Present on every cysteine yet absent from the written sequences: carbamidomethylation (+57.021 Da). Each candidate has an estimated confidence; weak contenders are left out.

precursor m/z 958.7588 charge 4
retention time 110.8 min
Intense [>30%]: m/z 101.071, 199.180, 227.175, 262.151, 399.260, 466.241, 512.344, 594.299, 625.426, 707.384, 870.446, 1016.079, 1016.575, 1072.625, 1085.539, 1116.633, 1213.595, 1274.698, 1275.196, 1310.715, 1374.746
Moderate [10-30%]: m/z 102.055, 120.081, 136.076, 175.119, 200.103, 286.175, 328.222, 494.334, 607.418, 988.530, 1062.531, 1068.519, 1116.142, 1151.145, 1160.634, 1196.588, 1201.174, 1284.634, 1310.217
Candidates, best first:
1) LITLAIPVNKPGRFESFFLSSTEAQQSYLQGFSR	0.90
Mods: none
Molecular formula: C176H271N45O51
Theoretical neutral mass: 3830.9996 Da
Precursor mass error: +1.7 ppm
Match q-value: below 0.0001
Order taken from the database: L4-A5, P7-F18, S21-E23, Q26-S27, G31-F32
Labelled peaks:
101.07  Imm-Q
102.06  Imm-E
120.08  Imm-F
136.08  Imm-Y
175.12  y1
199.18  a2
200.10  internal AQ
227.18  b2
262.15  y2
286.18  internal TLA
328.22  b3
399.26  internal ITLA
466.24  y4
494.33  b5-H2O
512.34  b5
594.30  y5
607.42  b6-H2O
625.43  b6
707.38  y6
870.45  y7
1016.08  b18 2+
1016.58  b18 2+ iso1
1068.52  y9-NH3
1072.63  b19 2+
1085.54  y9
1116.14  b20 2+
1151.15  b21-NH3 2+
1201.17  b22-H2O 2+
1213.60  y10
1274.70  b23 2+
1275.20  b23 2+ iso1
1284.63  y11
1310.22  b24 2+
1310.72  b24 2+ iso1

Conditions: Sample details: material: tempeh; extract: SDS lysate, S-Trap tryptic peptides. Protease used: trypsin. For these measurements the instrument was Orbitrap Exploris 480 and fragmentation was done by HCD.